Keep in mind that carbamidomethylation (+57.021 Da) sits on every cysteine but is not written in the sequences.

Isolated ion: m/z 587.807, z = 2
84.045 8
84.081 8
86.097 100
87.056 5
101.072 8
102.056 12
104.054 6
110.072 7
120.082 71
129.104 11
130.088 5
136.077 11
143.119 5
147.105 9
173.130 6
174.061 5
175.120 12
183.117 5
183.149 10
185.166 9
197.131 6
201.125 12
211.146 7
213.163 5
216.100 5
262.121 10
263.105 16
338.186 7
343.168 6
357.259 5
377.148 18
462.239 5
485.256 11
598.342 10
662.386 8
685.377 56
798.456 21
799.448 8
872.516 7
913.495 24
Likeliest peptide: GGFDISLFYR
Confidence in the match: 99%
Modified residues: none | Theoretical neutral mass: 1173.5819 Da | Share of listed intensity explained: 70% | Cleavages seen: 7 of 9 | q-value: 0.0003 | Protein match: X-ray repair cross-complementing protein 6 (XRCC6, P12956) | Position in protein: 209-218 | Precursor neutral mass: 1173.599 Da
Assigned peaks: 86.10 is Imm-L/I; 87.06 is a2; 120.08 is Imm-F; 136.08 is Imm-Y; 173.13 is int IS-CO; 175.12 is y1; 201.13 is int IS; 262.12 is b3; 263.11 is int FD; 338.19 is y2; 377.15 is b4; 485.26 is y3; 598.34 is y4; 685.38 is y5; 798.46 is y6; 913.50 is y7

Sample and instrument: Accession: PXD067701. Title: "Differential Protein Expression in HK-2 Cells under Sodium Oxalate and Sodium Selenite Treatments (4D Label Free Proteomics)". Sample from Homo sapiens. Recorded for this sample: strain: HK-2; material: cells. Digestion enzyme: trypsin. Mass spectrometer Q Exactive, fragmentation HCD.